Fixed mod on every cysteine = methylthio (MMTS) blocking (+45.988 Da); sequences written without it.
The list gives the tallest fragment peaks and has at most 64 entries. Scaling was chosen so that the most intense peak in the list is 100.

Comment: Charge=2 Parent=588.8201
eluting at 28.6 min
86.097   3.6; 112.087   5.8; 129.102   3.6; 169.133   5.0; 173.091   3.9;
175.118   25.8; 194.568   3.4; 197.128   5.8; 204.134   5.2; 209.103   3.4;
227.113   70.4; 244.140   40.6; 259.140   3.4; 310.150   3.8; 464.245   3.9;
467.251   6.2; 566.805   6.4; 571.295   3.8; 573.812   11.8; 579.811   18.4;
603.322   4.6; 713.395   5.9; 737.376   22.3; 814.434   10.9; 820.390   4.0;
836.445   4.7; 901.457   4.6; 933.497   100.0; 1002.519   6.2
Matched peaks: [(112.09, "immonium R-NH3"), (169.13, "int. PV-CO"), (175.12, "y1+"), (197.13, "int. PV"), (227.11, "b2-NH3+"), (244.14, "b2+"), (259.14, "y2-NH3+"), (464.25, "y4+"), (467.25, "y9++"), (579.81, "parent-H2O++"), (713.40, "b7+"), (737.38, "y7+"), (814.43, "b8+"), (836.45, "y8+"), (933.50, "y9+"), (1002.52, "b10+")]
Candidate sequences:
1. SRPVSSVTSTR [secure, 99%]
Modifications: none
Chemical formula: C47H85N17O18
Precursor error: -0.2 ppm
Bonds covered: 6 of 10
Protein's organism: Saccharomyces cerevisiae
Measured neutral mass: 1175.626 Da
Residues whose order the peaks leave open: S1-R2, S5-V7, S9-T10

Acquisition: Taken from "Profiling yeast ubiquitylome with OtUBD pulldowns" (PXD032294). The sample was taken from Saccharomyces cerevisiae. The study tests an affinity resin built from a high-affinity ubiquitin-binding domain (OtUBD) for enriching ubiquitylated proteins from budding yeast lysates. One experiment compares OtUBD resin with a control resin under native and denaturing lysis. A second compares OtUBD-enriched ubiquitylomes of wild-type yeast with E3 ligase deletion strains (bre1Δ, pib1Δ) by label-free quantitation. Sample conditions: material: whole cell lysate, affinity pulldown eluate; medium: YPD; time: mid-exponential phase. Protease for the digest: trypsin. The instrument used was Q Exactive.